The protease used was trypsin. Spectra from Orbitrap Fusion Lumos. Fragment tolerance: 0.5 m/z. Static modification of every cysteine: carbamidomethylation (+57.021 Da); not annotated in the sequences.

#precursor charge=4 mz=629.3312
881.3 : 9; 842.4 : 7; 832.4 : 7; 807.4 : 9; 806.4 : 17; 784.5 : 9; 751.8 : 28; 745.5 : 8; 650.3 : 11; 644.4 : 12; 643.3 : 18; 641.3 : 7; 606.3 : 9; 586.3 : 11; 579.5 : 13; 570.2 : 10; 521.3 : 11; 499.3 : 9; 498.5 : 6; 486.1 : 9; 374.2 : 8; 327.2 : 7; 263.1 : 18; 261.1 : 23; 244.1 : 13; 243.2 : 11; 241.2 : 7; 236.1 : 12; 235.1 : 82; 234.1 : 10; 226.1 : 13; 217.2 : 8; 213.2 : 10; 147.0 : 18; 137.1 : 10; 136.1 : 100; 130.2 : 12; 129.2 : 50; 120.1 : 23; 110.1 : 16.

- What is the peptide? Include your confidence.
  * YVTNKFDTQLFHTIGVEFLNK, 99%

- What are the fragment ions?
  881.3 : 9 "y15++"; 842.4 : 7 "n/a"; 832.4 : 7 "n/a"; 807.4 : 9 "y7 isotope"; 806.4 : 17 "y7"; 784.5 : 9 "n/a"; 751.8 : 28 "n/a"; 745.5 : 8 "n/a"; 650.3 : 11 "y5"; 644.4 : 12 "n/a"; 643.3 : 18 "n/a"; 641.3 : 7 "n/a"; 606.3 : 9 "n/a"; 586.3 : 11 "n/a"; 579.5 : 13 "y10++"; 570.2 : 10 "n/a"; 521.3 : 11 "y4"; 499.3 : 9 "n/a"; 498.5 : 6 "n/a"; 486.1 : 9 "n/a"; 374.2 : 8 "y3"; 327.2 : 7 "n/a"; 263.1 : 18 "b2"; 261.1 : 23 "y2"; 244.1 : 13 "y2-NH3"; 243.2 : 11 "n/a"; 241.2 : 7 "n/a"; 236.1 : 12 "n/a"; 235.1 : 82 "a2"; 234.1 : 10 "n/a"; 226.1 : 13 "n/a"; 217.2 : 8 "n/a"; 213.2 : 10 "n/a"; 147.0 : 18 "y1"; 137.1 : 10 "n/a"; 136.1 : 100 "imm(Y)"; 130.2 : 12 "n/a"; 129.2 : 50 "y1-H2O"; 120.1 : 23 "imm(F)"; 110.1 : 16 "imm(H)".

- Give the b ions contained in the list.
  b2.

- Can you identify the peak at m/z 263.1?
  m/z 263.1 is b2: the first 2 residues (YV), charge 1+.

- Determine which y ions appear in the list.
  y1, y2, y3, y4, y5, y7, y10 and y15.

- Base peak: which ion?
  At m/z 136.1 the ion is imm(Y), which denotes the immonium ion of tyrosine.